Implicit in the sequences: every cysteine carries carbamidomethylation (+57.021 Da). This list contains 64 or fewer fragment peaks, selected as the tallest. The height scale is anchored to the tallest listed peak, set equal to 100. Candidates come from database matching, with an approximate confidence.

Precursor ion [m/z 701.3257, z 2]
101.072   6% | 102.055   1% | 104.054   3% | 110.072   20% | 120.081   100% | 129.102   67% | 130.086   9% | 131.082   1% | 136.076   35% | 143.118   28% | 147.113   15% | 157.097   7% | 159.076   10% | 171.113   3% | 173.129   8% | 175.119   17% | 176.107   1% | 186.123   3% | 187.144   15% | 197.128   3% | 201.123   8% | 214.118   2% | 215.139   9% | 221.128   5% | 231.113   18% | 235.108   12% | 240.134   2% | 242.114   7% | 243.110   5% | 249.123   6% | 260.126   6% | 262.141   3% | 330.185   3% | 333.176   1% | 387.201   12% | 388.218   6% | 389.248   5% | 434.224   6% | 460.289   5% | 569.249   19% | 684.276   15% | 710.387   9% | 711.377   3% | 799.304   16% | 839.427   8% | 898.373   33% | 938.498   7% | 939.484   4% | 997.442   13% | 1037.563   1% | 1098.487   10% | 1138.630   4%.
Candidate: GVFTVVDDCSFR 99%
Theoretical neutral mass: 1400.6395 Da; Precursor mass error: -1.9 ppm; Explained intensity: 59%; Bond coverage: 8 of 11; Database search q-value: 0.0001; Measured neutral mass: 1400.637 Da
Fragment assignments: 175.12 = y1; 569.25 = y4; 684.28 = y5; 799.30 = y6; 898.37 = y7; 997.44 = y8; 1098.49 = y9; 157.10 = b2; 387.20 = b4-H2O; 129.10 = a2; 173.13 = internal TV-CO; 201.12 = internal TV; 221.13 = internal FT-CO; 231.11 = internal FT-H2O; 235.11 = internal SF; 249.12 = internal FT; 120.08 = imm. F

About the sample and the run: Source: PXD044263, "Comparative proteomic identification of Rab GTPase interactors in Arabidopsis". The sample was taken from Arabidopsis thaliana. Conditions of this sample: strain: Col-0; material: roots; treatment: naphthyl acetic acid; dose: 5 µM; time: 3 days after treatment (17 days growth); medium: 0.3x Murashige and Skoog, 1% sucrose, liquid; extract: anti-GFP co-immunoprecipitation of crosslinked microsomes. Proteins were cut into peptides with trypsin. Instrument = Q Exactive.